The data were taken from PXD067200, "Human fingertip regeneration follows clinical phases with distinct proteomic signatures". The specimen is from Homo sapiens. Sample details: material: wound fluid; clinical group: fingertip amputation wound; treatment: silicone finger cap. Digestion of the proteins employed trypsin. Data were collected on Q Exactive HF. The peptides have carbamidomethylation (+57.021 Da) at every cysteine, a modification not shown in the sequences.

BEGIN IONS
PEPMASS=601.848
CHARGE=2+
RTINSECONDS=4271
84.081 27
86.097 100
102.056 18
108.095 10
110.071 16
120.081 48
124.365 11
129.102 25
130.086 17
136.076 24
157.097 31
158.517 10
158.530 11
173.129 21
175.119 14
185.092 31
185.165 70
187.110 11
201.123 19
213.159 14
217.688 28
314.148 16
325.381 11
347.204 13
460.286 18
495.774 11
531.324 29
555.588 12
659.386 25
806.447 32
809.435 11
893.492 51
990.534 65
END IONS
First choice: VIPSFQALTAR (0.99)
Modified residues: none | Chemical formula: C55H91N15O15 | Calculated mass: 1201.6819 Da | Bonds covered: 8 of 10 | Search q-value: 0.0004 | Protein: Apolipoprotein B-100 (APOB, P04114) | Species: Homo sapiens | Residues whose order the peaks leave open: V1-I2, T9-A10
Peak annotations: 86.097 (L/I immonium), 185.165 (a(2)), 990.534 (y(9)), 893.492 (y(8)), 120.081 (F immonium), 806.447 (y(7)), 157.097 (PS-CO internal), 185.092 (PS internal), 531.324 (y(5)), 659.386 (y(6)), 460.286 (y(4)), 213.159 (b(2)), 175.119 (y(1)), 347.204 (y(3)), 495.774 (y(9) 2+)